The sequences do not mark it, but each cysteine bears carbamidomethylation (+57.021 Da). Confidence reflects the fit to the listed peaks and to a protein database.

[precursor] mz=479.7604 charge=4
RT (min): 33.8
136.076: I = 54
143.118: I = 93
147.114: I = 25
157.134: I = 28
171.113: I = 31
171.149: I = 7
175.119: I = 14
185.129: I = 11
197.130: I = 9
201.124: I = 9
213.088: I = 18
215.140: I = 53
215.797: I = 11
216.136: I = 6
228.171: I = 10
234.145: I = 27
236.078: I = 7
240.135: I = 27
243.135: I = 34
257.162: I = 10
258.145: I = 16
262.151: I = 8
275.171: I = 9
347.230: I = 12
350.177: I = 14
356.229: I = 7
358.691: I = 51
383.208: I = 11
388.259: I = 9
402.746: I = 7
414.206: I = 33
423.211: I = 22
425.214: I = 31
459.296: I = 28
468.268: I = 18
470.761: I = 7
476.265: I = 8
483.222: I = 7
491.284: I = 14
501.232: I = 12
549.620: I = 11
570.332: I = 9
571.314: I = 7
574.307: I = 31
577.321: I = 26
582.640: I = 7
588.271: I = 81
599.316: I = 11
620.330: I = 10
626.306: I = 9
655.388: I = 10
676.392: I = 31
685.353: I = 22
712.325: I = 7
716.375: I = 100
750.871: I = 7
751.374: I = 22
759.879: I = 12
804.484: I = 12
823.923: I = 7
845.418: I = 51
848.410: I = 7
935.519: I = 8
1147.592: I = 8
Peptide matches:
  AVVKQENPDMKVTEISK | confident
PTMs: none
Molecular formula: C82H142N22O28S
Calculated monoisotopic mass: 1915.0085 Da
Bond coverage: 11 of 16
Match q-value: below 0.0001
Protein: ATHMG (ARABIDOPSIS THALIANA HIGH MOBILITY GROUP) transcription factor (Esi_0159_0039, D7FLE3)
Protein's organism: Ectocarpus siliculosus
Observed mass: 1915.012 Da
Stretches of unproven order: A1-V2, Q5-N7, P8-D9, T13-E14
Interpreted peaks: 147.114 y1, 234.145 y2, 347.230 y3, 577.321 y5, 676.392 y6, 804.484 y7, 402.746 y7 2+, 935.519 y8, 468.268 y8 2+, 574.307 y10 2+, 383.208 y10 3+, 759.879 y13 2+, 823.923 y14 2+, 549.620 y14 3+, 582.640 y15 3+, 171.113 b2, 216.136 y2-H2O, 750.871 y13-H2O 2+, 751.374 y13-NH3 2+, 143.118 a2, 356.229 int(VKQ)

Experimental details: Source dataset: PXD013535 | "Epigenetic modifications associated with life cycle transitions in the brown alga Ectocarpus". The sample was taken from Ectocarpus siliculosus. Sample details: strain: Ec32; material: histones from isolated nuclei; extract: acid-extracted histones, SDS-PAGE gel band, protease digest. Protease: trypsin. Instrument and fragmentation method: Q Exactive HF-X, HCD.